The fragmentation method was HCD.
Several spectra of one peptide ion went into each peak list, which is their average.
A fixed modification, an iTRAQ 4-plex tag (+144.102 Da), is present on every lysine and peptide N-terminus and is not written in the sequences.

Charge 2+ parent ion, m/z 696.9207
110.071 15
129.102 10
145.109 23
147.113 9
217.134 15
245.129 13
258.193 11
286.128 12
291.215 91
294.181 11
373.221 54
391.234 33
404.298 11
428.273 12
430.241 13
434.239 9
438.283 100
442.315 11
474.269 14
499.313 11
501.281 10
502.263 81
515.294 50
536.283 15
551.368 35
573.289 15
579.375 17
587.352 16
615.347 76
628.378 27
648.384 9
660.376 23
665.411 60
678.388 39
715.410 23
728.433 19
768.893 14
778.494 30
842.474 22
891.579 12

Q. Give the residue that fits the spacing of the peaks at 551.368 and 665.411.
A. Subtraction gives 114.043, which matches the residue mass of asparagine (N) (114.043).

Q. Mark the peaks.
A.
291.22 → y1+ +K
438.28 → y2+ +F
551.37 → y3+ +I
665.41 → y4+ +N
778.49 → y5+ +I
891.58 → y6+ +L
258.19 → b1+ +I
373.22 → b2+ +D
502.26 → b3+ +E
615.35 → b4+ +L
728.43 → b5+ +I
842.47 → b6+ +N
648.38 → y4-NH3+
474.27 → a3+
587.35 → a4+
145.11 → intact tag

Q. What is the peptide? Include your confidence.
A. IDELINIFK
Match confidence: 0.99
Also possible: none

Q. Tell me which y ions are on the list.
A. y1, y2, y3, y4, y5 and y6.